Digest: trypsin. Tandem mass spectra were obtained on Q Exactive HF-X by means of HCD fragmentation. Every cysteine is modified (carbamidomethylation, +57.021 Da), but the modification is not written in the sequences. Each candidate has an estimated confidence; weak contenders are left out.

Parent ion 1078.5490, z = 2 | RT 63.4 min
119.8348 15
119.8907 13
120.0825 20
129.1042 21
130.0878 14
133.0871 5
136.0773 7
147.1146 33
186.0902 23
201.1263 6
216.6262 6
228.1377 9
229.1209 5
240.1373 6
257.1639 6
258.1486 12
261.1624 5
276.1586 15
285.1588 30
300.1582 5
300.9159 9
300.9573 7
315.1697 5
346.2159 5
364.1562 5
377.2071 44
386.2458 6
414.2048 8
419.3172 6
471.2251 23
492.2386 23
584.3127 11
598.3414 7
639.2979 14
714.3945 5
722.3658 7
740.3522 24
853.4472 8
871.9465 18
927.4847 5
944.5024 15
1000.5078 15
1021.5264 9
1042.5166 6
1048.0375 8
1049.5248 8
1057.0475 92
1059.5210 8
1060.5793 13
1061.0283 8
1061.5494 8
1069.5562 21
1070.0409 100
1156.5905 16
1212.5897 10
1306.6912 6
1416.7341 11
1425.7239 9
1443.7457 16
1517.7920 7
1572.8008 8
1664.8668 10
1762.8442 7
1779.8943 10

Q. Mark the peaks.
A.
mz,ion
147.1146,y(1)+ +K
276.1586,y(2)+ +E
377.2071,y(3)+ +T
492.2386,y(4)+ +D
639.2979,y(5)+ +F
740.3522,y(6)+ +T
853.4472,y(7)+ +I
1000.5078,y(8)+ +F
1212.5897,y(10)+ +PD
1425.7239,y(12)+ +GR
1572.8008,y(13)+ +F
871.9465,y(15)++ +GL
1021.5264,y(18)++ +AVE
186.0902,b(2)+ +[Carbamyl]-AA
285.1588,b(3)+ +V
414.2048,b(4)+ +E
471.2251,b(5)+ +G
584.3127,b(6)+ +L
944.5024,b(9)+ +FGR
1156.5905,b(11)+ +PD
1416.7341,b(13)+ +FI
1517.7920,b(14)+ +T
1664.8668,b(15)+ +F
1779.8943,b(16)+ +D
129.1042,y(1)-H2O+
130.0878,y(1)-NH3+
258.1486,y(2)-H2O+
927.4847,b(9)-NH3+
1762.8442,b(16)-NH3+
257.1639,a(3)+
1069.5562,precursor-H2O++
1070.0409,precursor-NH3++
201.1263,internal-VE-CO
229.1209,internal-VE
261.1624,internal-LF
300.1582,internal-AVE
364.1562,internal-TFD
120.0825,imm F

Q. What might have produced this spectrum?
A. [Carbamyl]-AAVEGLFGRPDFITFDTEK
Estimated confidence: 90%

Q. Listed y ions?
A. y1, y2, y3, y4, y5, y6, y7, y8, y10, y12, y13, y15 and y18.

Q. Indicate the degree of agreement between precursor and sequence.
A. The theoretical value, m/z 1078.5366, yields a relative error of +11.5 ppm.